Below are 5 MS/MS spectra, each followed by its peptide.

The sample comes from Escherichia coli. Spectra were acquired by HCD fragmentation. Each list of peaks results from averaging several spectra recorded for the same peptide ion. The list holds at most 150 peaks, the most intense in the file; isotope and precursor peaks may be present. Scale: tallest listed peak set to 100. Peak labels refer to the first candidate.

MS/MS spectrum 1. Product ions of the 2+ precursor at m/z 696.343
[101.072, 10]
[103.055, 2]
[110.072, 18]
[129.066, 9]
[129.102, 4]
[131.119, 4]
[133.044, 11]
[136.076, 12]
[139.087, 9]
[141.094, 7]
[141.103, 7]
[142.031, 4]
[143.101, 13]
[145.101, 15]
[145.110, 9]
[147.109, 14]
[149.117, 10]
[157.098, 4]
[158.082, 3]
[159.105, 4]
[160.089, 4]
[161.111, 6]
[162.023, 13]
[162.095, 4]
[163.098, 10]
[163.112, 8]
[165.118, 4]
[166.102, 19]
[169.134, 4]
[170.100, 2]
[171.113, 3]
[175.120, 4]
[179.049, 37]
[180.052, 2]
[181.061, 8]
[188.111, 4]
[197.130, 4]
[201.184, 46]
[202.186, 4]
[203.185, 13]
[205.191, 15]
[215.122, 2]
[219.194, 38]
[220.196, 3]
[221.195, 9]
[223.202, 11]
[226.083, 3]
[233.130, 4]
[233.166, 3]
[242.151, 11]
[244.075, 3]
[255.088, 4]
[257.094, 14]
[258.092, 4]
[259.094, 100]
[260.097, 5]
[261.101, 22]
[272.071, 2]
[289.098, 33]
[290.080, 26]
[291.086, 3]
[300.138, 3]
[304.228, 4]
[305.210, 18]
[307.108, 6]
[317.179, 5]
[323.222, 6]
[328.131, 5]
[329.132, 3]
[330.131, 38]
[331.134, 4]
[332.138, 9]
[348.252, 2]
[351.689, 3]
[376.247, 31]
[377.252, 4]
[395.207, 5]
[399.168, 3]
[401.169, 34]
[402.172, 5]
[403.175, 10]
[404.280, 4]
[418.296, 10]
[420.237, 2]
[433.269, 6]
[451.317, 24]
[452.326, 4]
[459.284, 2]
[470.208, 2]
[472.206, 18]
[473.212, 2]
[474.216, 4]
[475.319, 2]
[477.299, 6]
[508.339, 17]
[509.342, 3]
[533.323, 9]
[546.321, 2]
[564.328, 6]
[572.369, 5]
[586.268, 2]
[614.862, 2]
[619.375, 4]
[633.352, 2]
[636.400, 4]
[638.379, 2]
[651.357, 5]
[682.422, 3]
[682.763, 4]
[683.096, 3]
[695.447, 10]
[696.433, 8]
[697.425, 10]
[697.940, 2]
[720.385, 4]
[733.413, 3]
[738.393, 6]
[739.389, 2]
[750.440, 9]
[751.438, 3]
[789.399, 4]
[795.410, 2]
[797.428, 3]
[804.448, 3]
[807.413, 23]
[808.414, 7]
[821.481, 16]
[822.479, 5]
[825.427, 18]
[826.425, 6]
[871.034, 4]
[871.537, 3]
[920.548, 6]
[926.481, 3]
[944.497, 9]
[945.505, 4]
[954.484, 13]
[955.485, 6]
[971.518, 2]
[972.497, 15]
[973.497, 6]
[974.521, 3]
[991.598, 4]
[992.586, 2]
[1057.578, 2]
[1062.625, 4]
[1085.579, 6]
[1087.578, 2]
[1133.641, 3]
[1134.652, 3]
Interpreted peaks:
mz,ion
179.049,y1 +C(cam)
307.108,y2 +Q
376.247,b1 +(itraq8)-A
477.299,b2 +T
564.328,b3 +S
651.357,b4 +S
738.393,b5 +S
825.427,b6 +S
972.497,b7 +F
1085.579,b8 +L
289.098,y2-H2O
290.080,y2-NH3
459.284,b2-H2O
546.321,b3-H2O
633.352,b4-H2O
720.385,b5-H2O
807.413,b6-H2O
954.484,b7-H2O
348.252,a1
797.428,a6
944.497,a7
1057.578,a8
101.072,Imm-Q
133.044,Imm-C(cam)
305.210,cleaved tag
180.052,y1 13C
291.086,y2-NH3 13C
377.252,b1 13C
739.389,b5 13C
808.414,b6-H2O 13C
826.425,b6 13C
945.505,a7 13C
955.485,b7-H2O 13C
973.497,b7 13C
Suggested sequence: (itraq8)-ATSSSSFLQC(cam) (very high, 99%)

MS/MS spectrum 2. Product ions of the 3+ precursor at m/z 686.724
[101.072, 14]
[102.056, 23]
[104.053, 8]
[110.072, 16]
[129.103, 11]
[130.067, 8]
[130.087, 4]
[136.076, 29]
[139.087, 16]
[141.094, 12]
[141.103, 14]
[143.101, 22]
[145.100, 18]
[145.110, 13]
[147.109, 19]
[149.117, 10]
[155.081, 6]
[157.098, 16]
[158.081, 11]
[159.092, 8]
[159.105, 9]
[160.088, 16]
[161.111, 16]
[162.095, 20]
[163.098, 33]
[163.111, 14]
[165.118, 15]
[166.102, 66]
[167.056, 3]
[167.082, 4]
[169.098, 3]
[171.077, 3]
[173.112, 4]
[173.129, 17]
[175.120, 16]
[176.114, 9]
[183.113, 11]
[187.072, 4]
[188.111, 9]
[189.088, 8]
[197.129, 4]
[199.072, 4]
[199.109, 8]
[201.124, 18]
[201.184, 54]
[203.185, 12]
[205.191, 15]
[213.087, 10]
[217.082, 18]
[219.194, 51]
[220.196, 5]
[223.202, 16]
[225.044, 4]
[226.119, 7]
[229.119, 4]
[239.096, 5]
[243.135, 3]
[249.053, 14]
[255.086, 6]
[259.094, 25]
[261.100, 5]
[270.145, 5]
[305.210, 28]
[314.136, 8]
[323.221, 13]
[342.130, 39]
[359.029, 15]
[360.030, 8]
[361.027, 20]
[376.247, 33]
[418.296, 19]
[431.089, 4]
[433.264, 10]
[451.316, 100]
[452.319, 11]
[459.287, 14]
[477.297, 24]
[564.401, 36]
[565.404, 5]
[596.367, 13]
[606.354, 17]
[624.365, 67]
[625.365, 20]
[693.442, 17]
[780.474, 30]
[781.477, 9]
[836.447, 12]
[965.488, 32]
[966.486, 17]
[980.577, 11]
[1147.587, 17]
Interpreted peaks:
mz,ion
451.316,y1 +K(itraq8)
564.401,y2 +L
693.442,y3 +E
780.474,y4 +S
376.247,b1 +(itraq8)-A
477.297,b2 +T
624.365,b3 +F
836.447,b5 +PN(deam)
965.488,b6 +E
459.287,b2-H2O
606.354,b3-H2O
1147.587,b8-H2O
596.367,a3
342.130,internal-PN(deam)E
102.056,Imm-E
305.210,cleaved tag
452.319,y1 13C
565.404,y2 13C
625.365,b3 13C
781.477,y4 13C
966.486,b6 13C
Suggested sequence: (itraq8)-ATFPN(deam)ELSLSELK(itraq8) (very high, 99%)

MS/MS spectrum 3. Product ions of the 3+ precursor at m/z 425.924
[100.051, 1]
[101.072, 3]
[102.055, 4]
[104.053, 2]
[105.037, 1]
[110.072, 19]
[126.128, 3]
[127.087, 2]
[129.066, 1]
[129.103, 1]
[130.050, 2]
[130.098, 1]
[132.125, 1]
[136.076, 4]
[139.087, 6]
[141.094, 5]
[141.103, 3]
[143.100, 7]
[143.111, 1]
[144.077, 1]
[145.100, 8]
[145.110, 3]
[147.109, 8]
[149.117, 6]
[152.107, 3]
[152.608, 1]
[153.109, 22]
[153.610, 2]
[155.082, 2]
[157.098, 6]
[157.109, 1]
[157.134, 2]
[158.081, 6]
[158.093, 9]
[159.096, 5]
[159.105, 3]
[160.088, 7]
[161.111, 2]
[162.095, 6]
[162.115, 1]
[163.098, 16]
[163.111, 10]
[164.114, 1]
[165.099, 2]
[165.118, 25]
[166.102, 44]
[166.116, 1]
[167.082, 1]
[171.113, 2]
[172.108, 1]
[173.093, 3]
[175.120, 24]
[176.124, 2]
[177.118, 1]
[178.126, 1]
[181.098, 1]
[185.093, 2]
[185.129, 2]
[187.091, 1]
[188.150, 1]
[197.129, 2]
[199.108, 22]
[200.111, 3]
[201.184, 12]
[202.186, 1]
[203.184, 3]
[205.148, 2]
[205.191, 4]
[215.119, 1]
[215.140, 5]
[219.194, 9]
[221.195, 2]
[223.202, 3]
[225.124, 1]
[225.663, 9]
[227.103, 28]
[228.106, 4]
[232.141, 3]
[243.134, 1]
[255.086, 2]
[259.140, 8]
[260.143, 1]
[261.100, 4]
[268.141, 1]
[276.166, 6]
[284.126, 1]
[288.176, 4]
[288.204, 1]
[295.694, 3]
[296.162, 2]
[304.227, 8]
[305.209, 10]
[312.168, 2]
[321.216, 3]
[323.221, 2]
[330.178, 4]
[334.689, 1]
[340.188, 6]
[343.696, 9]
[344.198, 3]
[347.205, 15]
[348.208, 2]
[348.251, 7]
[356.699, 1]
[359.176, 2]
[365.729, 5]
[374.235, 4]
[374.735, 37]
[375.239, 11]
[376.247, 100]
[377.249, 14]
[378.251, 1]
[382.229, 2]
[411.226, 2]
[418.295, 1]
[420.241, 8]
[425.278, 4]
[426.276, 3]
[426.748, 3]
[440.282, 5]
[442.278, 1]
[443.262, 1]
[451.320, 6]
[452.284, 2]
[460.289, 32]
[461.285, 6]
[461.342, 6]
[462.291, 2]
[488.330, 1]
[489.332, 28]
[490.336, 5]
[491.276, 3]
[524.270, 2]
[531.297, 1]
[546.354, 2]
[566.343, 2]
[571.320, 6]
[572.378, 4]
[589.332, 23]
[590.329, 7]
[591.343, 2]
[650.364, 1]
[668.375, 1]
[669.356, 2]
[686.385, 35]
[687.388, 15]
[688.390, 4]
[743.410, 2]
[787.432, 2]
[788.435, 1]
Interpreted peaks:
mz,ion
175.120,y1 +R
276.166,y2 +T
347.205,y3 +A
460.289,y4 +I
589.332,y5 +E
686.385,y6 +P
343.696,y6 2+
787.432,y7 +T
376.247,b1 +(itraq8)-A
489.332,b2 +I
157.109,y1-H2O
158.093,y1-NH3
259.140,y2-NH3
330.178,y3-NH3
165.099,y3-H2O 2+
442.278,y4-H2O
443.262,y4-NH3
571.320,y5-H2O
668.375,y6-H2O
669.356,y6-NH3
334.689,y6-H2O 2+
572.378,b3-H2O
348.251,a1
461.342,a2
145.100,internal-AT-CO
155.082,internal-AT-H2O
157.134,internal-IA-CO
171.113,internal-TP-CO
173.093,internal-AT
181.098,internal-TP-H2O
185.129,internal-IA
197.129,internal-IT-H2O
199.108,internal-TP
215.140,internal-IT
225.124,internal-EI-H2O
227.103,internal-PE
243.134,internal-EI
340.188,internal-PEI
411.226,internal-PEIA
102.055,Imm-E
305.209,cleaved tag
176.124,y1 13C
200.111,internal-TP 13C
228.106,internal-PE 13C
260.143,y2-NH3 13C
344.198,y6 2+ 13C
348.208,y3 13C
377.249,b1 13C
378.251,b1 13C2
461.285,y4 13C
462.291,y4 13C2
490.336,b2 13C
590.329,y5 13C
687.388,y6 13C
688.390,y6 13C2
788.435,y7 13C
Suggested sequence: (itraq8)-AITPEIATR (very high, 99%)

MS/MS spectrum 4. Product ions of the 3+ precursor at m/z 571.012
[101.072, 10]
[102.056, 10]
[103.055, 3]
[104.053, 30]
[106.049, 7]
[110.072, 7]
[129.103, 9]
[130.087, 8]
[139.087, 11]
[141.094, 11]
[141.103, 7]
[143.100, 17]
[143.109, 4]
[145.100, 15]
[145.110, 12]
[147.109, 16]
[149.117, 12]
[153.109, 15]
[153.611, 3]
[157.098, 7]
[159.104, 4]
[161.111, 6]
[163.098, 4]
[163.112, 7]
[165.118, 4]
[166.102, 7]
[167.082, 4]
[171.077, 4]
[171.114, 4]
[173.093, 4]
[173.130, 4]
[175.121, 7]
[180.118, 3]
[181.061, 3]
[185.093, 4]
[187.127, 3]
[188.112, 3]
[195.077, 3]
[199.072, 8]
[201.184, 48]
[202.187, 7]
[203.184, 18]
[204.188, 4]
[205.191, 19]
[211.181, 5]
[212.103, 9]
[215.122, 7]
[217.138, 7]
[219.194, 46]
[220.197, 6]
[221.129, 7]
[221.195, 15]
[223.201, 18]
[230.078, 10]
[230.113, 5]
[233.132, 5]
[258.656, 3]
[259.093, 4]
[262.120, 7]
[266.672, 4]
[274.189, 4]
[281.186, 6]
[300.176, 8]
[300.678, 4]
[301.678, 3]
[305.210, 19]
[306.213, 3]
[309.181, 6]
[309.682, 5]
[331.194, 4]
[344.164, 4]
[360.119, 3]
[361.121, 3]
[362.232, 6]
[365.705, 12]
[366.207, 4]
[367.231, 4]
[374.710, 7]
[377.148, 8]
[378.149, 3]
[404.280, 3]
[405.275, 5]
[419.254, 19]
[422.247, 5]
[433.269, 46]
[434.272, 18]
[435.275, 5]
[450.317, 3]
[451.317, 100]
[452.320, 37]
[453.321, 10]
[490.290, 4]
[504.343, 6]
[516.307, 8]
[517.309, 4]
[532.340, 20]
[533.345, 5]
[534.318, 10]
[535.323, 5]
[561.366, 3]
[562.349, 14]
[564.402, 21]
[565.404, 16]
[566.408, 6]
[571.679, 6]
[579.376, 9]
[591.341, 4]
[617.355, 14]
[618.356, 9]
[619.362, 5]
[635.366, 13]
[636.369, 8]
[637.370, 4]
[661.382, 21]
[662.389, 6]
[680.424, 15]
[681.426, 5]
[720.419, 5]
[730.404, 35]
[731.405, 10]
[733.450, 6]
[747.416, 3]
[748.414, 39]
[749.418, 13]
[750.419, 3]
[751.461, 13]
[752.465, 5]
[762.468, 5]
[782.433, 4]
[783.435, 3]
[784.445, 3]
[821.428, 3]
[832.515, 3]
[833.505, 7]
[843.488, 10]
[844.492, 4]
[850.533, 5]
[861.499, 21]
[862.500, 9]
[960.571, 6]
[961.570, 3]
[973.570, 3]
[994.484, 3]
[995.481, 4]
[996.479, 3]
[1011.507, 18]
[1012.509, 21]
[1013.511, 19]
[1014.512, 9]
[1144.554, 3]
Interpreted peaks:
mz,ion
451.317,y1 +K(itraq8)
579.376,y2 +Q
680.424,y3 +T
751.461,y4 +A
850.533,y5 +V
362.232,b1 +(itraq8)-G
419.254,b2 +G
532.340,b3 +I
661.382,b4 +E
748.414,b5 +S
861.499,b6 +I
960.571,b7 +V
561.366,y2-H2O
562.349,y2-NH3
733.450,y4-H2O
367.231,y4-H2O 2+
832.515,y5-H2O
833.505,y5-NH3
730.404,b5-H2O
843.488,b6-H2O
504.343,a3
720.419,a5
101.072,Imm-Q
102.056,Imm-E
305.210,cleaved tag
306.213,cleaved tag 13C
452.320,y1 13C
453.321,y1 13C2
533.345,b3 13C
662.389,b4 13C
681.426,y3 13C
731.405,b5-H2O 13C
749.418,b5 13C
750.419,b5 13C2
752.465,y4 13C
844.492,b6-H2O 13C
862.500,b6 13C
961.570,b7 13C
Suggested sequence: (itraq8)-GGIESIVATQK(itraq8) (very high, 99%)

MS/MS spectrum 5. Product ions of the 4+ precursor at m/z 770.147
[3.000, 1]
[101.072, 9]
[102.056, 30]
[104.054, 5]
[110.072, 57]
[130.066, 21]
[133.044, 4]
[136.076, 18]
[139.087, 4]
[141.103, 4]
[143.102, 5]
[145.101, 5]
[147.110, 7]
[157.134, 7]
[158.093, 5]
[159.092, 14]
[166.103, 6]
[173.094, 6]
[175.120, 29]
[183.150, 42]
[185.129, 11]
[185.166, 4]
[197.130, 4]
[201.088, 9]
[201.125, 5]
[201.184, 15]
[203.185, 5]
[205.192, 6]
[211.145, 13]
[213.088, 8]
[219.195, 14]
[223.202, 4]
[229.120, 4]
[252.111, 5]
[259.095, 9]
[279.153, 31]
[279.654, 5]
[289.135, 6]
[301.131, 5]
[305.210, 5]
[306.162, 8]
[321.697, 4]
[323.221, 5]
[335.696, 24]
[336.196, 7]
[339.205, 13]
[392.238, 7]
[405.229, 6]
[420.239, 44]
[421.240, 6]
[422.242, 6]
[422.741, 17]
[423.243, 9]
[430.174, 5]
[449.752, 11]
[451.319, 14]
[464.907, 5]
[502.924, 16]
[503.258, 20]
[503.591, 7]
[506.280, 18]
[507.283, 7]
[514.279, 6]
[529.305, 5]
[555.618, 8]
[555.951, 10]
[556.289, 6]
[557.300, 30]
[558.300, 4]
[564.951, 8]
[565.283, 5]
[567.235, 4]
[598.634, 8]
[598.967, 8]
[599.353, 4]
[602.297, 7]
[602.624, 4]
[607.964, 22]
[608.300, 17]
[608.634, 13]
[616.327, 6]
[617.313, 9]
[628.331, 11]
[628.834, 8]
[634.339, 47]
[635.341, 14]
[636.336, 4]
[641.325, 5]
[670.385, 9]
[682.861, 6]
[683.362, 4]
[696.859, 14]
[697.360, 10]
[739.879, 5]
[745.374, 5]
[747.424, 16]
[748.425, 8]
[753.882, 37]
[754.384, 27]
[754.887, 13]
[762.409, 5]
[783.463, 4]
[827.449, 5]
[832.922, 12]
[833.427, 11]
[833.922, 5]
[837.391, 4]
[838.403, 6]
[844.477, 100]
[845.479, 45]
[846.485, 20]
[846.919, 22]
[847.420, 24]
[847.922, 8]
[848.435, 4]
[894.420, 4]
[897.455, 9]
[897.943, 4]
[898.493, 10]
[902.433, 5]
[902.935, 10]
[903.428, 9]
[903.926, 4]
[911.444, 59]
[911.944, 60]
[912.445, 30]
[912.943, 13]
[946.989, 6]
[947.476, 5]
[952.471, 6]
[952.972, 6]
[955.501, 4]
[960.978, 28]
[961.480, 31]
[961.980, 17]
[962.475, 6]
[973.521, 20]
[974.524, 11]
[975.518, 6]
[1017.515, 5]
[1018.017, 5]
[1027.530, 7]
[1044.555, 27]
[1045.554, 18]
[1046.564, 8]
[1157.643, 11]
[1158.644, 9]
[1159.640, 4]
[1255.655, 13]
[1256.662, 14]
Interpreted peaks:
mz,ion
175.120,y1 +R
306.162,y2 +M
405.229,y3 +V
506.280,y4 +T
634.339,y5 +Q
747.424,y6 +I
844.477,y7 +P
422.741,y7 2+
973.521,y8 +E
1044.555,y9 +A
1157.643,y10 +L
420.239,b1 +(itraq8)-D
557.300,b2 +H
279.153,b2 2+
670.385,b3 +L
335.696,b3 2+
783.463,b4 +L
392.238,b4 2+
898.493,b5 +D
449.752,b5 2+
1027.530,b6 +E
514.279,b6 2+
1255.655,b8 +LD
628.331,b8 2+
696.859,b9 2+ +H
464.907,b9 3+
753.882,b10 2+ +N
502.924,b10 3+
846.919,b11 2+ +W
564.951,b11 3+
911.444,b12 2+ +E
607.964,b12 3+
960.978,b13 2+ +V
1017.515,b14 2+ +L
745.374,b16 3+ +AE
158.093,y1-NH3
289.135,y2-NH3
616.327,y5-H2O
617.313,y5-NH3
827.449,y7-NH3
955.501,y8-H2O
838.403,b11-NH3 2+
902.433,b12-H2O 2+
902.935,b12-NH3 2+
952.471,b13-NH3 2+
529.305,a2
157.134,internal-LA-CO
173.094,internal-AE-CO
183.150,internal-PI-CO
185.129,internal-LA
201.088,internal-AE
201.125,internal-TV
211.145,internal-PI
229.120,internal-LD
252.111,internal-HN
301.131,internal-NW
339.205,internal-PIQ
430.174,internal-NWE
567.235,internal-HNWE
101.072,Imm-Q
102.056,Imm-E
104.054,Imm-M
110.072,Imm-H
159.092,Imm-W
305.210,cleaved tag
279.654,b2 2+ 13C
336.196,b3 2+ 13C
421.240,b1 13C
423.243,y7 2+ 13C
503.258,b10 3+ 13C
503.591,b10 3+ 13C2
507.283,y4 13C
558.300,b2 13C
565.283,b11 3+ 13C
608.300,b12 3+ 13C
608.634,b12 3+ 13C2
628.834,b8 2+ 13C
635.341,y5 13C
636.336,y5 13C2
697.360,b9 2+ 13C
748.425,y6 13C
754.384,b10 2+ 13C
754.887,b10 2+ 13C2
845.479,y7 13C
846.485,y7 13C2
847.420,b11 2+ 13C
847.922,b11 2+ 13C2
848.435,b11 2+ 13C3
903.428,b12-NH3 2+ 13C
903.926,b12-NH3 2+ 13C2
911.944,b12 2+ 13C
912.445,b12 2+ 13C2
912.943,b12 2+ 13C3
952.972,b13-NH3 2+ 13C
961.480,b13 2+ 13C
961.980,b13 2+ 13C2
962.475,b13 2+ 13C3
974.524,y8 13C
975.518,y8 13C2
1018.017,b14 2+ 13C
1045.554,y9 13C
1046.564,y9 13C2
1158.644,y10 13C
1159.640,y10 13C2
1256.662,b8 13C
Suggested sequence: (itraq8)-DHLLDELDHNWEVLAEPIQTVMR (very high, 99%)